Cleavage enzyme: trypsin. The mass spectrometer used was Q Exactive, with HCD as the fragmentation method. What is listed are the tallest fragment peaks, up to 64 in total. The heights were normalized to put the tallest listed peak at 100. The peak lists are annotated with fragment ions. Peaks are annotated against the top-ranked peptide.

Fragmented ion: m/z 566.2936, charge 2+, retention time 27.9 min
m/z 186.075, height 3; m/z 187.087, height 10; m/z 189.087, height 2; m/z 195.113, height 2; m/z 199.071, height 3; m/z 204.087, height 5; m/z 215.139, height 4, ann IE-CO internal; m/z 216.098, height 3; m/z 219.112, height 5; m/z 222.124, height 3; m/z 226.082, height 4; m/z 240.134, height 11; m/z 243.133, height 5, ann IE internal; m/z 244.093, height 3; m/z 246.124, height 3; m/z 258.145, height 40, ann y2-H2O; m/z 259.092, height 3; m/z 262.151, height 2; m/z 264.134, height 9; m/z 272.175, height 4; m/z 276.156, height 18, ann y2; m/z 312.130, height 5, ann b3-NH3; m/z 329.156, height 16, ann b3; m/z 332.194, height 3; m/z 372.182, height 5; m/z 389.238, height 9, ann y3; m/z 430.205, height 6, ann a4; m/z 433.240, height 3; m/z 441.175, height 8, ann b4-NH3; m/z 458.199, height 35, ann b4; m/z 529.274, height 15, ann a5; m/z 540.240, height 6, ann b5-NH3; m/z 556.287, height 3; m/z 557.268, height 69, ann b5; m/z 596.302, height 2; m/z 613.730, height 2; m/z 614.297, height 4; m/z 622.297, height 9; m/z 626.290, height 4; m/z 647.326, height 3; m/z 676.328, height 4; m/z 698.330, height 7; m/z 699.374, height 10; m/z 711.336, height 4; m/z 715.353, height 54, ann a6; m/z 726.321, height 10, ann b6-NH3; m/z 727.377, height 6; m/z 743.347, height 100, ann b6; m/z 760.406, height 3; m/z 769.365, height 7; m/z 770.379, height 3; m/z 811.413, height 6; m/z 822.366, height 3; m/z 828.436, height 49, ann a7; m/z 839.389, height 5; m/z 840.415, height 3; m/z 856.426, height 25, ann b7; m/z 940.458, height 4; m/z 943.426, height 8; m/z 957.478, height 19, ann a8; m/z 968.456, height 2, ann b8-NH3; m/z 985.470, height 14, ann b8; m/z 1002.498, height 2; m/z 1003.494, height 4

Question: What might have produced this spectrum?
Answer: RGDEVWIEK
Certainty: secure, 99%

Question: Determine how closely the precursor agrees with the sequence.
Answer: The expected m/z is 566.2933, making the error +0.6 ppm.

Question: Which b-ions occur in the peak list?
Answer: b3, b4, b5, b6, b7 and b8.

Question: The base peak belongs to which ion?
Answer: m/z 743.347 is identified as b6, representing the first 6 residues (RGDEVW), charge 1+.